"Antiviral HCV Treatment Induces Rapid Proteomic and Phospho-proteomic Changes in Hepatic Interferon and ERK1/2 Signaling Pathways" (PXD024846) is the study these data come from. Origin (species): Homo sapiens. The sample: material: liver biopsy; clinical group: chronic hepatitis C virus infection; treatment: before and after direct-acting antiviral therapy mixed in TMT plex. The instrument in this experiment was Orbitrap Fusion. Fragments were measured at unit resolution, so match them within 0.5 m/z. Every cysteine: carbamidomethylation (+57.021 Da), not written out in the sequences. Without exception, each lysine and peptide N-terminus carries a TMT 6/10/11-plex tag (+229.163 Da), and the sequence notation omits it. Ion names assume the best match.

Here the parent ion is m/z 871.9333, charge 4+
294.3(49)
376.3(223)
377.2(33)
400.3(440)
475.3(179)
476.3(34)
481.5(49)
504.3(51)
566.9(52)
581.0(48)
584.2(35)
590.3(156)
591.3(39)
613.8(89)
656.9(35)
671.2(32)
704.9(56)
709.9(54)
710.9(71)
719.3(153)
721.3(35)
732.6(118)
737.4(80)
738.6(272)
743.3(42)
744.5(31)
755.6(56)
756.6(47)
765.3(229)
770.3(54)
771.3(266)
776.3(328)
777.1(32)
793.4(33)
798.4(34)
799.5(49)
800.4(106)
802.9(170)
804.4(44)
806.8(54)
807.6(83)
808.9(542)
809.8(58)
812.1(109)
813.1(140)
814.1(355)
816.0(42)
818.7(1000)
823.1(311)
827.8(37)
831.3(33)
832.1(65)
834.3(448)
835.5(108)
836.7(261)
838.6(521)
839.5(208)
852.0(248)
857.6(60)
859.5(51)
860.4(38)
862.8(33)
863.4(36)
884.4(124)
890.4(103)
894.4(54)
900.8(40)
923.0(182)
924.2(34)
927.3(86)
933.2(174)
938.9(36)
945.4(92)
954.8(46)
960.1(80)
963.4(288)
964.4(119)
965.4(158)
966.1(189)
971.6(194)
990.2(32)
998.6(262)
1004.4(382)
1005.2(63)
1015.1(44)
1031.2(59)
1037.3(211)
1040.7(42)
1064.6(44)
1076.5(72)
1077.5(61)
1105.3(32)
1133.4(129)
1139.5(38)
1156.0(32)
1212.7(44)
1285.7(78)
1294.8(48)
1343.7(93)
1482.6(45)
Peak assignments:
376.3,y1
377.2,y1 13C
400.3,b3++
475.3,y2
476.3,y2 13C
590.3,y3
591.3,y3 13C
719.3,y4
771.3,b15-H3PO4+++ or a3
799.5,b3
808.9,b16-H3PO4+++
834.3,y5
835.5,y5 13C
852.0,b17-H3PO4+++
884.4,b17+++
923.0,b18+++
938.9,y14++
945.4,y6-H2O
954.8,b11-H3PO4++
963.4,y6
964.4,y6 13C
966.1,b19+++
971.6,b20-H3PO4+++
1004.4,b20+++ or b21-H3PO4+++
1037.3,b21+++
1076.5,y7
1077.5,y7 13C
1156.0,b15-H3PO4++
1212.7,b16-H3PO4++
1343.7,y19++
Best match: KPDGVKES(+79.97)TES(+79.97)SNTTIEDEDVK
Probability: 20%
Alternative assignments: KPDGVKES(+79.97)T(+79.97)ESSNTTIEDEDVK, 10%; KPDGVKES(+79.97)TESSNT(+79.97)TIEDEDVK, 10%; KPDGVKES(+79.97)TESS(+79.97)NTTIEDEDVK, 10%
Same sequence; the site is what is uncertain.